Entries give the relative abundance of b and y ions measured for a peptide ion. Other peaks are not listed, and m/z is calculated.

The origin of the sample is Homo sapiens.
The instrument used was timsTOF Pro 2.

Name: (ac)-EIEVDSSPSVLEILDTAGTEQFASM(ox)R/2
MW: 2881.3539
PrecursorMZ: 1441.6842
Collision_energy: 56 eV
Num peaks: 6
755.35 53 y(6)
884.39 15 y(7)
985.44 36 y(8)
1198.58 26 b(11)
1214.55 25 y(11)
1327.63 100 b(12)

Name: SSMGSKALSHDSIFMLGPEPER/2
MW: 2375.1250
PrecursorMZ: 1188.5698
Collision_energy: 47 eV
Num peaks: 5
649.30 26 b(7)
849.41 43 b(9)
1101.50 25 b(11)
1188.53 100 b(12)
1188.61 26 y(10)

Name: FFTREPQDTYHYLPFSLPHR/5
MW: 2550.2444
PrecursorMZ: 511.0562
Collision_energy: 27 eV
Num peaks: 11
295.14 88 b(2)
312.18 41 y(2)
378.71 68 y(6)²⁺
409.23 82 y(3)
511.24 100 b(8)²⁺
552.29 56 b(4)
609.35 97 y(5)
681.34 68 b(5)
711.83 19 b(11)²⁺
756.42 34 y(6)
1078.54 15 y(17)²⁺

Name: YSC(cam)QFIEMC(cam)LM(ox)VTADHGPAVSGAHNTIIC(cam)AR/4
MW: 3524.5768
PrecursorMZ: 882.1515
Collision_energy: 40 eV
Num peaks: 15
411.13 37 b(3)
492.76 57 y(8)²⁺
539.19 24 b(4)
686.26 60 b(5)
733.40 30 y(6)
733.88 28 y(14)²⁺
762.39 63 y(15)²⁺
799.34 28 b(6)
888.43 100 y(17)²⁺
923.95 55 y(18)²⁺
974.48 74 y(19)²⁺
1199.59 40 y(11)
1234.09 98 y(23)²⁺
1299.61 44 y(24)²⁺
1494.20 32 y(27)²⁺

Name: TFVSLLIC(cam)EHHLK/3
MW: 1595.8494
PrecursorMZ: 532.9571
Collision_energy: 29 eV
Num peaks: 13
249.12 100 b(2)
260.20 35 y(2)
397.26 32 y(3)
468.74 59 y(7)²⁺
525.28 59 y(8)²⁺
534.31 44 y(4)
581.82 69 y(9)²⁺
625.34 56 y(10)²⁺
663.36 33 y(5)
674.87 51 y(11)²⁺
823.39 65 y(6)
936.47 71 y(7)
1049.56 69 y(8)

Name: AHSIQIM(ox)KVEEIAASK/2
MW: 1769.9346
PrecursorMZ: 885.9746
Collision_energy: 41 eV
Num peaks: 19
209.10 34 b(2)
296.14 100 b(3)
305.18 55 y(3)
376.22 44 y(4)
409.22 51 b(4)
489.30 15 y(5)
537.28 31 b(5)
618.35 35 y(6)
650.36 69 b(6)
747.39 26 y(7)
797.40 44 b(7)
974.55 58 y(9)
1024.56 14 b(9)
1234.67 43 y(11)
1362.73 15 y(12)
1395.73 27 b(12)
1475.81 31 y(13)
1562.85 32 y(14)
1624.84 50 b(15)

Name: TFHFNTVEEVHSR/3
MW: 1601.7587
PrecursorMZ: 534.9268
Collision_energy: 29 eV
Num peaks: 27
262.15 10 y(2)
374.67 16 b(6)²⁺
378.69 14 y(6)²⁺
386.18 46 b(3)
399.21 77 y(3)
424.21 18 b(7)²⁺
428.22 22 y(7)²⁺
478.74 16 y(8)²⁺
488.73 5 b(8)²⁺
498.28 100 y(4)
533.25 40 b(4)
535.76 26 y(9)²⁺
553.25 4 b(9)²⁺
609.30 29 y(10)²⁺
627.32 24 y(5)
647.29 13 b(5)
671.31 22 b(11)²⁺
677.83 9 y(11)²⁺
748.34 23 b(6)
756.36 83 y(6)
855.43 21 y(7)
956.48 14 y(8)
976.45 16 b(8)
1070.52 14 y(9)
1105.49 10 b(9)
1204.56 11 b(10)
1217.59 4 y(10)